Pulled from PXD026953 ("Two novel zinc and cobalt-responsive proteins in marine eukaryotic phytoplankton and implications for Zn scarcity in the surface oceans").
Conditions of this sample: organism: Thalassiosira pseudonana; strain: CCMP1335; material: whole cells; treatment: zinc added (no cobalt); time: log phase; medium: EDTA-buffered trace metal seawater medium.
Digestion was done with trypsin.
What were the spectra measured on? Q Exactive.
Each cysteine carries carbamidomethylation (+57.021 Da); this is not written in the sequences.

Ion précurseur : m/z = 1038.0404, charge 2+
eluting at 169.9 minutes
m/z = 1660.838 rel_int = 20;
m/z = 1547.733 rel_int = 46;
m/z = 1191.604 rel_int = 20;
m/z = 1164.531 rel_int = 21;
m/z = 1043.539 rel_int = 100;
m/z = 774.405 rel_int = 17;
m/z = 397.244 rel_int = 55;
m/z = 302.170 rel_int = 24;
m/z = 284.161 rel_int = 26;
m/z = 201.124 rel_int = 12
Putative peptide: SITIINNEFPTANDDLGLK - 90%
Modified residues: none
Chemical formula: C91H147N23O32
Error: +3.9 ppm
Share of listed intensity explained: 88%
Bond coverage: 6 of 18
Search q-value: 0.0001
Observed mass: 2074.066 Da
Peaks accounted for: [(774.405, "y7"), (1043.539, "y10"), (1547.733, "y14"), (1660.838, "y15"), (201.124, "b2"), (302.170, "b3"), (284.161, "b3-18"), (397.244, "b4-18")]